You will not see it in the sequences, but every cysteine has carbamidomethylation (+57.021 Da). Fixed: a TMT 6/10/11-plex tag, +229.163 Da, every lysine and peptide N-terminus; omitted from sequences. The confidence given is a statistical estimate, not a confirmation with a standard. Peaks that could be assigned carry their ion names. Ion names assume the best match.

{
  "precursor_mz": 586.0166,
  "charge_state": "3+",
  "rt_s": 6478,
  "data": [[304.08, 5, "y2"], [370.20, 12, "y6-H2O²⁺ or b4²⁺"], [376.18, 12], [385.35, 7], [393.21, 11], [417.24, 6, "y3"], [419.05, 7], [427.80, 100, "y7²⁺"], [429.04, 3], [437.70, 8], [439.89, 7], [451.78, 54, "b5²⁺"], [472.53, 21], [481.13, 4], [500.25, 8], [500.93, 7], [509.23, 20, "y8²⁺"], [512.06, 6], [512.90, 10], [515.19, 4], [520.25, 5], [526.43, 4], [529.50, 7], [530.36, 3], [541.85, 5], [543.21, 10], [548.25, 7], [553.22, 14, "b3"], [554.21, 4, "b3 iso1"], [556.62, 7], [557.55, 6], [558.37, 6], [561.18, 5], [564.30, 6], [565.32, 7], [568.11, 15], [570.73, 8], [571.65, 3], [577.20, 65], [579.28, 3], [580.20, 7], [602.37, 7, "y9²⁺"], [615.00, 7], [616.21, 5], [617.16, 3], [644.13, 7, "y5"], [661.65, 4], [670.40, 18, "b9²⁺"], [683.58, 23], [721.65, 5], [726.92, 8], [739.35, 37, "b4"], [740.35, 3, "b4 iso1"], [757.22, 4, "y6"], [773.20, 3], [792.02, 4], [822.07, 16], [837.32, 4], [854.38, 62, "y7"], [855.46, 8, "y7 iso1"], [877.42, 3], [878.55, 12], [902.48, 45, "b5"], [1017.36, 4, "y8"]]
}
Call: PLIWYPLNLLER, firm, 99%
Mods: only the fixed ones
Formula: C83[13C]4H135N18[15N]O19
Monoisotopic mass: 1755.0286 Da
Precursor error: -0.4 ppm
Intensity explained: 51%
Backbone bonds with an ion: 7 of 11
Protein: Translation initiation factor eIF2B subunit gamma (Eif2b3, B1AUN2)
Taxon: Mus musculus

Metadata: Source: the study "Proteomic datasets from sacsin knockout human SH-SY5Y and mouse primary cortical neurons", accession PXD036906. The sample derives from Mus musculus. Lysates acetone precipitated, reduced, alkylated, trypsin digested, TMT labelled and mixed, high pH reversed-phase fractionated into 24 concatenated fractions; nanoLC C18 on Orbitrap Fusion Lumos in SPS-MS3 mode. Proteolysis: trypsin. Ion dissociation was performed by CID. Fragment tolerance: 0.5 m/z.